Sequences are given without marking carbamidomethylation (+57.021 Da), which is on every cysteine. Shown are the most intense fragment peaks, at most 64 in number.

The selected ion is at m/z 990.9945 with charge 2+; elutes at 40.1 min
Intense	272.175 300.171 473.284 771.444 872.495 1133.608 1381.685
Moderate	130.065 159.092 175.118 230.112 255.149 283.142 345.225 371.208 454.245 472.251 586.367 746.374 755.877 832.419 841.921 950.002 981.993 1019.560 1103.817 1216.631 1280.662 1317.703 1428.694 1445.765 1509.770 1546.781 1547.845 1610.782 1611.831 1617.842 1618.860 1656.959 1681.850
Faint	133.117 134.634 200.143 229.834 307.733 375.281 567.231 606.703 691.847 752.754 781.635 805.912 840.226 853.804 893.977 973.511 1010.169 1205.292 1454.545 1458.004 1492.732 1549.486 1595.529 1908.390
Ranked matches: {"WLATQTM(ox)NFTGQLGAGIR": "99%"}
Molecular formula: C87H137N25O26S
Error: -7.2 ppm
Bonds covered: 13 of 17
Source protein: PI-PLC X domain-containing protein 3 (PLCXD3, Q63HM9)
Position in protein: 76-93
Taxon: Homo sapiens
Neutral mass: 1979.974 Da
Peak identities:
175.118 → y1
345.225 → y3
473.284 → y5
586.367 → y6
771.444 → y8
872.495 → y9
1019.560 → y10
1133.608 → y11
1280.662 → y12
1381.685 → y13
1509.770 → y14
1610.782 → y15
805.912 → y15^2
1681.850 → y16
300.171 → b2
371.208 → b3
472.251 → b4
1492.732 → y14-17
746.374 → y14-18^2
1617.842 → y16-64
832.419 → y16-18^2
454.245 → b4-18
272.175 → a2
981.993 → precursor-18^2
230.112 → internal TQ
159.092 → Imm-W

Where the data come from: Material from Homo sapiens was analysed. The digestion used trypsin. Ion dissociation was performed by HCD.